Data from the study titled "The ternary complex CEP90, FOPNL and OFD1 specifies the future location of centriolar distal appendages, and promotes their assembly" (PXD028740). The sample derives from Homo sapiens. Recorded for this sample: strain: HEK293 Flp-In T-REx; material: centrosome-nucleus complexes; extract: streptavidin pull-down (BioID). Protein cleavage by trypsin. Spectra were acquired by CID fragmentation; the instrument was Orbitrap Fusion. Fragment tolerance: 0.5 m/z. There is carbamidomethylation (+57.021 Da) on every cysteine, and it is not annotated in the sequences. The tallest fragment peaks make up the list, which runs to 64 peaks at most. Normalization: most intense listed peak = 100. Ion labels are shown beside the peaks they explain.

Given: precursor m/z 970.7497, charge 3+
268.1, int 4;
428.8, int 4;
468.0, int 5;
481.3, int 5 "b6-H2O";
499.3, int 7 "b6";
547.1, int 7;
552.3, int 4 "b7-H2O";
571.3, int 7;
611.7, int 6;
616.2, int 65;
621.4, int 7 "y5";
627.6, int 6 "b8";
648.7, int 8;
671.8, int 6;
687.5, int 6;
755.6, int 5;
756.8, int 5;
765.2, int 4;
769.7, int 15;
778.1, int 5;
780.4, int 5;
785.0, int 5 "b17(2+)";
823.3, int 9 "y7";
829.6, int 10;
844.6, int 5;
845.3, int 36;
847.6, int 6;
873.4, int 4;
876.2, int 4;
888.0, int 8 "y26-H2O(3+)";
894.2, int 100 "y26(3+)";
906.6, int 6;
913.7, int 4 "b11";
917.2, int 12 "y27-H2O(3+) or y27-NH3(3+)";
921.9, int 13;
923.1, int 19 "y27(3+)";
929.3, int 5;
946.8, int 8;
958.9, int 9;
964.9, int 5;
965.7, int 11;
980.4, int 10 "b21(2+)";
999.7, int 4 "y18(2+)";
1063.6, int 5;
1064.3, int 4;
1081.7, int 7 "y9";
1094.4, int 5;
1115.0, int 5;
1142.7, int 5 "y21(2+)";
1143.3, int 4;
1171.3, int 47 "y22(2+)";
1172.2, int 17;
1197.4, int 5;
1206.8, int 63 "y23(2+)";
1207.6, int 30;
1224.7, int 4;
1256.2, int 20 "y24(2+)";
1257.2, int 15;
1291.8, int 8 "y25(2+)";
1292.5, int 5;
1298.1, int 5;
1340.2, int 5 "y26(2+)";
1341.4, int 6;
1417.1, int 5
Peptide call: GSSPAVAGGTQRPAEDSSSSEESDSEEEK - secure
Modified residues: none
Molecular formula: C113H180N34O56
Calculated monoisotopic mass: 2909.2282 Da
Precursor error: -0.3 ppm
Explained intensity: 47%
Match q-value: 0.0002
Protein match: Treacle protein (TCOF1, Q13428)
Residues: 677-705
Cleavage: one end was not made by the enzyme
Residues whose order the peaks leave open: G1-S2, G9-Q11, R12-S17, S23-D24, S25-K29